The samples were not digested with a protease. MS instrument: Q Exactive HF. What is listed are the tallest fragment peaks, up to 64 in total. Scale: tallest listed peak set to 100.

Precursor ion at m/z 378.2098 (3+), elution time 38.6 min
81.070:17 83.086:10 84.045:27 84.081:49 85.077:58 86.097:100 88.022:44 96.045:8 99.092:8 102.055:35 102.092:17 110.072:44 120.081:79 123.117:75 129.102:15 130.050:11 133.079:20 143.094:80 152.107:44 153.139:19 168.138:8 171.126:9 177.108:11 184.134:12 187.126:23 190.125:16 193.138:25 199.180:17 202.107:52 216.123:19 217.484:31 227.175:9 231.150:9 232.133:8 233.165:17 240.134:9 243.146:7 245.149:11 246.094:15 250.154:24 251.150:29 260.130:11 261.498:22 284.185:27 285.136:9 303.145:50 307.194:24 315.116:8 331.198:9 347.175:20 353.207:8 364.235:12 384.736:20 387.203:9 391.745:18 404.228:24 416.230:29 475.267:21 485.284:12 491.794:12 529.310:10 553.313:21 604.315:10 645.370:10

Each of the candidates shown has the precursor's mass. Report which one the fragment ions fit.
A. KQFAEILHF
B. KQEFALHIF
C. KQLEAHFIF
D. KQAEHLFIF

A. Count the b and y ions that match: 6 for A, 3 for B, 0 for C and 0 for D.

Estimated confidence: almost certain
Annotation:
303.145  y2 +HF
416.230  y3 +L
529.310  y4 +I
404.228  b3 +KQF
475.267  b4 +A
604.315  b5 +E
285.136  y2-H2O
240.134  b2-NH3
120.081  b2-H2O++
387.203  b3-NH3
364.235  internal-ILH
84.045  Imm-E-H2O
84.081  Imm-K-NH3
86.097  Imm-L/I
102.055  Imm-E
110.072  Imm-H